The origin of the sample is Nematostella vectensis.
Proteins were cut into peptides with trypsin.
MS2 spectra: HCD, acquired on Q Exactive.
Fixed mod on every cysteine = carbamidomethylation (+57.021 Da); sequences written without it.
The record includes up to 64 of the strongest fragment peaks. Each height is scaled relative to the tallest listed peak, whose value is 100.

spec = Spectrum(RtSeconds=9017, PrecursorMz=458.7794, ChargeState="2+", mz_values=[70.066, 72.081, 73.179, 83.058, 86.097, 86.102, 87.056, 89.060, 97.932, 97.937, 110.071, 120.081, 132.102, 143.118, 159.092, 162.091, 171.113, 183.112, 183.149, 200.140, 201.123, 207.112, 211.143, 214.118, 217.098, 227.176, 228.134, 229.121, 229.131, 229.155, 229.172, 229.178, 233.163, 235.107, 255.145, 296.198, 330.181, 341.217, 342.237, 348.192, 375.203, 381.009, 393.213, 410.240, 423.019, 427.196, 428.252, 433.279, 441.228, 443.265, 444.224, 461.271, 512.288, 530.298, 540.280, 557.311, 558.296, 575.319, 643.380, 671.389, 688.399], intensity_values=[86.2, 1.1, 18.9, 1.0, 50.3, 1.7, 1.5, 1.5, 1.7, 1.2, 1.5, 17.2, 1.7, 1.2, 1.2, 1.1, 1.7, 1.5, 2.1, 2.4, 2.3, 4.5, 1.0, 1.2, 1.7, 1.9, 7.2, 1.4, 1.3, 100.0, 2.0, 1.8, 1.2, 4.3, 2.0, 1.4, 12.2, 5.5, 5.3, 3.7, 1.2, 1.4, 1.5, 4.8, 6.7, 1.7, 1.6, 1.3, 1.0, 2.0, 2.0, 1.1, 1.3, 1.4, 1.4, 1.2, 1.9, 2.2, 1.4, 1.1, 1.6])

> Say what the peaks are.
70.066 (imm. P), 86.097 (imm. L/I), 87.056 (imm. N), 120.081 (imm. F), 132.102 (y1), 183.112 (SL-H2O internal), 200.140 (LN-CO internal), 201.123 (SL internal), 207.112 (a2), 211.143 (y2-H2O), 217.098 (b2-H2O), 227.176 (LL internal), 228.134 (LN internal), 229.155 (y2), 235.107 (b2), 330.181 (b3-H2O), 341.217 (LLN internal), 342.237 (y3), 348.192 (b3), 428.252 (SLLN internal), 433.279 (a4), 443.265 (b4-H2O), 461.271 (b4), 557.311 (b5-H2O), 558.296 (b5-NH3), 575.319 (b5), 688.399 (b6)

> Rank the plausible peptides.
FSLLNLPL (very strong, 99%)

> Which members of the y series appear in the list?
y1, y2 and y3.